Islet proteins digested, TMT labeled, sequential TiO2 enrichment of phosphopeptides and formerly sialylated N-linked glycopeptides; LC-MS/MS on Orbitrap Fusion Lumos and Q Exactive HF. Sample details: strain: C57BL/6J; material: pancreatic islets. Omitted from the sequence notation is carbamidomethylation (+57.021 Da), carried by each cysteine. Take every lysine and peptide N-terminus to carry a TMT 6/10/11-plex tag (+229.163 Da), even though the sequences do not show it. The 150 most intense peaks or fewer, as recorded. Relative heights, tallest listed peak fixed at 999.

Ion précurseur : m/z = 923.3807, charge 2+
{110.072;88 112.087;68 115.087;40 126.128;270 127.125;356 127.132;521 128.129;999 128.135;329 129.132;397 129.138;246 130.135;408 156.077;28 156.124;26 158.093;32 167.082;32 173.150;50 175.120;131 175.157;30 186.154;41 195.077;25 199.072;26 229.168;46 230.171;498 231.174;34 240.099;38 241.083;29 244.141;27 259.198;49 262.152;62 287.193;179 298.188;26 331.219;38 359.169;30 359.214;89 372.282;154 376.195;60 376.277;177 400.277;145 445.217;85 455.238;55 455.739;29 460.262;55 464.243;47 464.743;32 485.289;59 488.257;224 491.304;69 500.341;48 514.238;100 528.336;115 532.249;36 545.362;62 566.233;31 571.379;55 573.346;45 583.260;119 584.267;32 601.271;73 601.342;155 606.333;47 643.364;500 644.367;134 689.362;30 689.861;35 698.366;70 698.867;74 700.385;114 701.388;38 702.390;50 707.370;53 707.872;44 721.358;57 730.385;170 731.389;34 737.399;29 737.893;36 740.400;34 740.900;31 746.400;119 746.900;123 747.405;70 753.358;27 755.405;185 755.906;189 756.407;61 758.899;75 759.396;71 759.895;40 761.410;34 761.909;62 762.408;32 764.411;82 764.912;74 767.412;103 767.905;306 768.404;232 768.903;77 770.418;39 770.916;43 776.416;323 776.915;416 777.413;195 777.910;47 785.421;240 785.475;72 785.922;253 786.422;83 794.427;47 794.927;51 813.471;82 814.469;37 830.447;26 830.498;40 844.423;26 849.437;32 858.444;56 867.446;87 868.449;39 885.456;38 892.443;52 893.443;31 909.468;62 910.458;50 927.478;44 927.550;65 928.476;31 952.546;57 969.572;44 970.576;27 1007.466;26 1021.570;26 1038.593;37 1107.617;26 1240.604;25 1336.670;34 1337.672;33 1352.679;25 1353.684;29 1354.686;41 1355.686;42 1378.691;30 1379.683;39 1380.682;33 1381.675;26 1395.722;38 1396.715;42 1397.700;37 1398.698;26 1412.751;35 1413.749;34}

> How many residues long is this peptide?
It has 13 residues.

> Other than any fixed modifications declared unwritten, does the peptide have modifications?
Yes. To report: phosphorylation on S8, phosphorylation on S9 and phosphorylation on S10.

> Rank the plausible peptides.
GLQDGLRS(ph)S(ph)S(ph)NSR (0.99)

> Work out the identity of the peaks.
tag reporter at 128.129 | tag reporter at 127.132 | b4 at 643.364 | cleaved tag at 230.171 | tag reporter at 130.135 | tag reporter at 129.132 | tag reporter at 127.125 | tag reporter at 128.135 | tag reporter at 126.128 | tag reporter at 129.138 | b1 at 287.193 | a2 at 372.282 | b2 at 400.277 | b4 13C at 644.367 | y1 at 175.120 | b3 at 528.336 | b5 at 700.385 | y4-H3PO4 at 445.217 | b6 at 813.471 | a6 at 785.475 | imm(R-NH3) at 112.087 | y2 at 262.152 | y3 at 376.195 | b7++ at 485.289 | b7-NH3 at 952.546 | a1 at 259.198 | a3 at 500.341 | b7 at 969.572 | b5 13C at 701.388 | b6 13C at 814.469 | b8-H3PO4 at 1038.593 | cleaved tag 13C at 231.174 | y1-NH3 at 158.093 | y3-NH3 at 359.169 | y2-H2O at 244.141 | b7 13C at 970.576

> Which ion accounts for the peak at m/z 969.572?
The peak at m/z 969.572 is b7: the first 7 residues (GLQDGLR), charge 1+.